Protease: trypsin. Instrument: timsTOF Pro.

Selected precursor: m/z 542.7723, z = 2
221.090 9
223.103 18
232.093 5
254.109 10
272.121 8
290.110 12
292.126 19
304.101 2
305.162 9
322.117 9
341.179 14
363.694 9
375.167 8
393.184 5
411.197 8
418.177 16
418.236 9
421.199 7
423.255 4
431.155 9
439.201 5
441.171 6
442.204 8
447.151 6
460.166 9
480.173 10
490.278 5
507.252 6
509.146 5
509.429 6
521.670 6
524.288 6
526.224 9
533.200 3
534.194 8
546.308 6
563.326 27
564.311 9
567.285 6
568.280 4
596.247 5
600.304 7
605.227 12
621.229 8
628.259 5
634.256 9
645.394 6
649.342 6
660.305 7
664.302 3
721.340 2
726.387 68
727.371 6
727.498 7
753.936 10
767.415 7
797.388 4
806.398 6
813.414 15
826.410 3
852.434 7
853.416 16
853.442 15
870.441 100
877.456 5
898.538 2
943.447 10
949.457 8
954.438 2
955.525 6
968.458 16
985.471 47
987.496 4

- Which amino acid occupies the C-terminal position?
  Arginine, R.

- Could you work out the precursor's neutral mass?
  First m/z − 1.00728, then × 2: 1083.530 Da.

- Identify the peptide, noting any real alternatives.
  VDGSYGAFLR (98%)

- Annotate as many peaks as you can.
  internal YG 221.09
b3-H2O 254.11
b3 272.12
internal YGA 292.13
y6++ 363.69
y3-NH3 418.24
y5 563.33
y6 726.39
y7 813.41
y8-H2O 852.43
y8-NH3 853.42
y8 870.44
y9 985.47